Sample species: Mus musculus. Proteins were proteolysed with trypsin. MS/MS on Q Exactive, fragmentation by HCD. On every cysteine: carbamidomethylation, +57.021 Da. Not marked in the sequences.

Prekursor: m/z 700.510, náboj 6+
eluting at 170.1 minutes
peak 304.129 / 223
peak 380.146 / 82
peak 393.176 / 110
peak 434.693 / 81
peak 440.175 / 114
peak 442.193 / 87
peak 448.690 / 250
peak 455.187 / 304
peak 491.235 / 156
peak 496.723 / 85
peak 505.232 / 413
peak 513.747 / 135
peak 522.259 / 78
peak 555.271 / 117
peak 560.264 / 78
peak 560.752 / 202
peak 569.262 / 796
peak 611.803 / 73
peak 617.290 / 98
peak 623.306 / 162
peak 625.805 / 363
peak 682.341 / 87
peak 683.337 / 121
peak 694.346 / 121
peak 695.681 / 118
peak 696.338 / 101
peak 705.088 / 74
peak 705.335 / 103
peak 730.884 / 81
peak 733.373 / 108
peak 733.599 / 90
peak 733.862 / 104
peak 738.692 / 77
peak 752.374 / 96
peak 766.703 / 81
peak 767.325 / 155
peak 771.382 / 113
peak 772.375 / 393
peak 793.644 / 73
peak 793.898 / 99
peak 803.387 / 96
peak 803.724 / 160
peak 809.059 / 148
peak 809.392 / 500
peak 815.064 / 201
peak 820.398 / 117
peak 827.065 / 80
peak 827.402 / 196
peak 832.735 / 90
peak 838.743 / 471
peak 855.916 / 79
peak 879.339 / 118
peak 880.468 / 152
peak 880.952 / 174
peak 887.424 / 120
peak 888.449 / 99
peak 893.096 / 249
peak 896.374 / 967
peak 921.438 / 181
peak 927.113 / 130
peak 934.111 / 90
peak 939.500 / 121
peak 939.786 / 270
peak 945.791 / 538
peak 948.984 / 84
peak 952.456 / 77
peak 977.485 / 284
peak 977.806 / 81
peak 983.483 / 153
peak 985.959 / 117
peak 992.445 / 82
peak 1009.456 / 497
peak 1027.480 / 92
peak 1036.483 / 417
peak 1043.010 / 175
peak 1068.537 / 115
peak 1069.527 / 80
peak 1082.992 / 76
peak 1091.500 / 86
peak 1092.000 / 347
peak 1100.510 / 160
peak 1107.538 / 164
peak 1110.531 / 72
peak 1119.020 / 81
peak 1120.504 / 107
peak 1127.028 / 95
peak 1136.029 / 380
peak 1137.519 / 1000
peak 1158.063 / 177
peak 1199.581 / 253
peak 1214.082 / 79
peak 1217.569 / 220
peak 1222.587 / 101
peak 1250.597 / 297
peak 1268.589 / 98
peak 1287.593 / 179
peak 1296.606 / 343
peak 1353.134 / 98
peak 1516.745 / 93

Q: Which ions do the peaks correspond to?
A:
  522.259 y4+
  623.306 y5+
  694.346 y6+
  948.984 y17++
  977.485 y18++
  1043.010 y19++
  695.681 y19+++
  1107.538 y20++
  738.692 y20+++
  1158.063 y21++
  772.375 y21+++
  815.064 y22+++
  838.743 y23+++
  893.096 y24+++
  945.791 y26+++
  983.483 y27+++
  455.187 b3+
  767.325 b6+
  896.374 b7+
  448.690 b7++
  1009.456 b8+
  505.232 b8++
  1137.519 b9+
  569.262 b9++
  1250.597 b10+
  625.805 b10++
  682.341 b11++
  879.339 b7-NH3+
  440.175 b7-NH3++
  496.723 b8-NH3++
  1120.504 b9-NH3+
  560.264 b9-H2O++
  560.752 b9-NH3++
  617.290 b10-NH3++
  752.374 b13-H2O++
  380.146 internal-TYD
  393.176 internal-GTYA
  442.193 internal-PSQE
  683.337 internal-PSQELQ

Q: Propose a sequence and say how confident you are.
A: WMHPSQELQIIGTYAQTEMGHGTHLRGLETTATYDPK
Estimated probability: 0.99
Lower-ranked matches: none close